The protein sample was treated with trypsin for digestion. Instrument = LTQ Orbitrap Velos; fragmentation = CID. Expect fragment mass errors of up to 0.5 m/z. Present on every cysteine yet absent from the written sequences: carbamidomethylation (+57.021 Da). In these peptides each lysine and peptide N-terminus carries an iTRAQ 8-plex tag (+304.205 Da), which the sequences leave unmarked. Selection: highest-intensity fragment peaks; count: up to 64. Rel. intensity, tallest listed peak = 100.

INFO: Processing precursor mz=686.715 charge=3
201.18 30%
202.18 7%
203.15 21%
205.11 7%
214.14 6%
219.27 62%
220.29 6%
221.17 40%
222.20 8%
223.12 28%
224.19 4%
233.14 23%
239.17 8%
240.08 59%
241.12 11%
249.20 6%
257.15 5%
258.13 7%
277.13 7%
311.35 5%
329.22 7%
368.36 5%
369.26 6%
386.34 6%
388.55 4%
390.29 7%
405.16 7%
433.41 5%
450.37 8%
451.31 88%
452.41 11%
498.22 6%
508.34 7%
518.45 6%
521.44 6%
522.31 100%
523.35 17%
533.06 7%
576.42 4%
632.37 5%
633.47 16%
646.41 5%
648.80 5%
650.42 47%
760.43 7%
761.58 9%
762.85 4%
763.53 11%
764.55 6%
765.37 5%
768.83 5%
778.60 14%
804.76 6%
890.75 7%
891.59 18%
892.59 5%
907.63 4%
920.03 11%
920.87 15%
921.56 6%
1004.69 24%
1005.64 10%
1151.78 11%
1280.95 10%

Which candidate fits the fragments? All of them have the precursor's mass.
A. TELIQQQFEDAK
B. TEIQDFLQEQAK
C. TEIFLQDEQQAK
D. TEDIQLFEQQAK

Candidate D. Looking at matched b and y ions, we get 6 for A, 9 for B, 10 for C and 12 for D.

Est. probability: 99%
Peak assignments:
y(2)	522.31
y(1)	451.31
b(3)	650.42
b(6)	1004.69
b(5)	891.59
y(2) 13C	523.35
y(3)-NH3	633.47
y(4)	778.60
y(1) 13C	452.41
b(4)	763.53
b(7)	1151.78
b(6) 13C	1005.64
b(8)	1280.95
y(4)-NH3	761.58
b(11)²⁺	804.76
b(4) 13C	764.55
b(5) 13C	892.59
y(1)-H2O	433.41
y(5)	907.63